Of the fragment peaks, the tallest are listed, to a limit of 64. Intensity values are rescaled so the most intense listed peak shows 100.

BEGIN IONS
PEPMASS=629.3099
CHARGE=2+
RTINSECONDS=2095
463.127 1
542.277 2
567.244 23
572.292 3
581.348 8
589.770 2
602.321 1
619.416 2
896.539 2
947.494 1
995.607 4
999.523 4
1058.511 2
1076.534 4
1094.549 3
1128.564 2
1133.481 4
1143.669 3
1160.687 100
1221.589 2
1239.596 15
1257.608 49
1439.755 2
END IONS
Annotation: y8 (999.52), y9 +E (1128.56), b8 (947.49), b9 +E (1076.53), b9-H2O (1058.51), p (1257.61)
Putative peptide: EEGLRKFSEY
ID confidence: fairly confident, 90%
Modified residues: none
Mass error: +1.2 ppm
From protein: Conserved oligomeric Golgi complex subunit 4 (COG4, Q9H9E3)
Protein positions: 229-238
Organism: Homo sapiens
Precursor neutral mass: 1256.605 Da

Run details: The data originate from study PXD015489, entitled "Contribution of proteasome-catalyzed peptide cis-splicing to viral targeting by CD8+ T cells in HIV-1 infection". In terms of species, the sample is from Homo sapiens. Protease digestion: not performed. Instrument for these spectra: Orbitrap Fusion Lumos.